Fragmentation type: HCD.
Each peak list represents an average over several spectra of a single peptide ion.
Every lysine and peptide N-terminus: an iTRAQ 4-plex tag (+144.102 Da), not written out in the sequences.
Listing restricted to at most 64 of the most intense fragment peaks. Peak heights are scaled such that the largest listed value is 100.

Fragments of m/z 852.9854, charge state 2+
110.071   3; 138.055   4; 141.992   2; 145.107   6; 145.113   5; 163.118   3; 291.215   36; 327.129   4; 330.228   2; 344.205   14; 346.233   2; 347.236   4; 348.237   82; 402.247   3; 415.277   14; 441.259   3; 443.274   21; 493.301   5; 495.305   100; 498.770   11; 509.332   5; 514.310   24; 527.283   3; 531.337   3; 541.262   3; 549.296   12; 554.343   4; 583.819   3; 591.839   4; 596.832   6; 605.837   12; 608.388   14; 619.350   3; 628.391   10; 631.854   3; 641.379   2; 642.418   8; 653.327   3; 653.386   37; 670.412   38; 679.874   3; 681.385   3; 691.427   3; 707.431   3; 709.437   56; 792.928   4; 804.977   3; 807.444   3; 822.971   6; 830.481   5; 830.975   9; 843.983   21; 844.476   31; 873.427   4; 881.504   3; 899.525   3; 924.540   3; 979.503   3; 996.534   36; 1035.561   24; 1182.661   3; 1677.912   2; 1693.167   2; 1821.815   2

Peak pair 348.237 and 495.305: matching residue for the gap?
For a gap of 147.068, the match is phenylalanine (F), with residue mass 147.068.

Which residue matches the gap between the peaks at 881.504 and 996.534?
The gap is 115.030, which matches aspartate (D), residue mass 115.027.

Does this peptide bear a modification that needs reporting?
No modification to report.

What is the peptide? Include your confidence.
AQVARPGGDTIFGK
Assignment confidence: 99%

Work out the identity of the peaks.
145.107 is cleaved tag, 291.215 is y1, 327.129 is int(PGGD), 330.228 is y2-18, 344.205 is b2, 348.237 is y2, 415.277 is a3, 441.259 is b8^2, 443.274 is b3, 495.305 is y3, 498.770 is b9^2, 514.310 is b4, 541.262 is int(PGGDTI), 549.296 is b10^2, 596.832 is b11-18^2, 605.837 is b11^2, 608.388 is y4, 631.854 is y11^2, 642.418 is a5, 653.386 is b5-17, 670.412 is b5, 681.385 is y12^2, 691.427 is y5-18, 709.437 is y5, 843.983 is prec-18^2, 844.476 is prec-17^2, 881.504 is b8, 979.503 is b9-17, 996.534 is b9, 1035.561 is y9

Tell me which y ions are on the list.
y1, y2, y3, y4, y5, y9, y11 and y12.